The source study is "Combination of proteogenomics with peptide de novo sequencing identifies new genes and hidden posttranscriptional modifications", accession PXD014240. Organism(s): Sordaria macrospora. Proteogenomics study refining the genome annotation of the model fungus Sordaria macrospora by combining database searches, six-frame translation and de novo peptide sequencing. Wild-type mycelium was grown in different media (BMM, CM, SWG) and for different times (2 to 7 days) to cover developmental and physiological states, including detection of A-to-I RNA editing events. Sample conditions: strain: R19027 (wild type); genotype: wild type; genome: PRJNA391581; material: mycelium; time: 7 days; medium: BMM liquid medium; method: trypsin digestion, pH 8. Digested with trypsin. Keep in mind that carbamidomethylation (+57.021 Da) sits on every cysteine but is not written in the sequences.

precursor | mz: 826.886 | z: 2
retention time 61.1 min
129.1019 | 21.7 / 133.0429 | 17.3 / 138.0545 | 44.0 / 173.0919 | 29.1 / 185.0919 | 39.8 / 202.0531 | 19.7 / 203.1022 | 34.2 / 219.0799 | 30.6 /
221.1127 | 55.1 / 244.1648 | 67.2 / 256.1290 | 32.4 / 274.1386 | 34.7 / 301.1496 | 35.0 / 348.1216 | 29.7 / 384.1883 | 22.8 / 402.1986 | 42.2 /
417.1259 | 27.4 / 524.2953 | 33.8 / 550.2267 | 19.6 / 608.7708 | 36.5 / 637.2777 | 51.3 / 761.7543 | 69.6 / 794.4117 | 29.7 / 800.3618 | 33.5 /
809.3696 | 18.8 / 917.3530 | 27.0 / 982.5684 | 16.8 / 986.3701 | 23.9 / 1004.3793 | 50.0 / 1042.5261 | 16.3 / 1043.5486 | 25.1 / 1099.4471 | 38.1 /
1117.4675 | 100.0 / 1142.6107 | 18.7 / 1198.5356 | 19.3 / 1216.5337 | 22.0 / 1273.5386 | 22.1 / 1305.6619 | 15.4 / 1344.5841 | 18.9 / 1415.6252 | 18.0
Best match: unassigned
Neutral mass: 1651.757 Da